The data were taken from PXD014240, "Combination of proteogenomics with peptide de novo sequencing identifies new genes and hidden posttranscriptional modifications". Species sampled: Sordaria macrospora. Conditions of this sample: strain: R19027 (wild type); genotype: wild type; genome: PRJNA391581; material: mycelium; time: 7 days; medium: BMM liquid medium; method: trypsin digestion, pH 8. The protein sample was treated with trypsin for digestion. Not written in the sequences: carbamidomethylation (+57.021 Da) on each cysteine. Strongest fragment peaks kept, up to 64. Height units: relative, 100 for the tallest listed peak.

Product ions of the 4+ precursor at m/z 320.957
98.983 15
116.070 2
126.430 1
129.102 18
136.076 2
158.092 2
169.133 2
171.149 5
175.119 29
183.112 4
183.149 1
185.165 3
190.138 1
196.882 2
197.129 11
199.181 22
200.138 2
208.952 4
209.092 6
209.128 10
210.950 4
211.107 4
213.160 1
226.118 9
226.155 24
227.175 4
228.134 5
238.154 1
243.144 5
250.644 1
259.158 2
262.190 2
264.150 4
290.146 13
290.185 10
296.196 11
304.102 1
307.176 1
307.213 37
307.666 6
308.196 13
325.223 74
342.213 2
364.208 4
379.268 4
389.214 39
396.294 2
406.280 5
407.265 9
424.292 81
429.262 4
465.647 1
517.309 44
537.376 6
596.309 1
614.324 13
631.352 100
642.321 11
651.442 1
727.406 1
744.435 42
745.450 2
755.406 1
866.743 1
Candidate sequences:
1. KPVVIINKVDR: 99%
Mods: none | Elemental formula: C58H105N17O15 | Bond coverage: 9 of 10 | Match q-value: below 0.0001 | Protein match: Elongation factor 2 (SMACR_00852, A0A8S9A7J5) | Protein positions: 154-164 | Taxon: Sordaria macrospora | Termini: one end was not made by the enzyme | Residues the ladder does not order: K1-P2
Ion assignments:
98.983 15 ?
116.070 2 ?
126.430 1 ?
129.102 18 ?
136.076 2 ?
158.092 2 y1-NH3
169.133 2 int(PV-CO)
171.149 5 ?
175.119 29 y1
183.112 4 ?
183.149 1 ?
185.165 3 int(VI-CO)
190.138 1 ?
196.882 2 ?
197.129 11 int(PV)
199.181 22 int(II-CO)
200.138 2 int(IN-CO)
208.952 4 ?
209.092 6 ?
209.128 10 b2-NH3
210.950 4 ?
211.107 4 ?
213.160 1 int(VI)
226.118 9 ?
226.155 24 b2
227.175 4 int(II)
228.134 5 int(IN)
238.154 1 ?
243.144 5 int(NK)
250.644 1 y4-NH3 2+
259.158 2 y4 2+
262.190 2 ?
264.150 4 ?
290.146 13 y2
290.185 10 ?
296.196 11 int(PVV)
304.102 1 ?
307.176 1 y5-H2O 2+
307.213 37 b3-H2O
307.666 6 y5-NH3 2+
308.196 13 b3-NH3
325.223 74 b3
342.213 2 int(NKV)
364.208 4 y6-NH3 2+
379.268 4 ?
389.214 39 y3
396.294 2 a4
406.280 5 b4-H2O
407.265 9 b4-NH3
424.292 81 b4
429.262 4 y7 2+
465.647 1 ?
517.309 44 y4
537.376 6 b5
596.309 1 ?
614.324 13 y5-NH3
631.352 100 y5
642.321 11 ?
651.442 1 ?
727.406 1 y6-NH3
744.435 42 y6
745.450 2 ?
755.406 1 ?
866.743 1 ?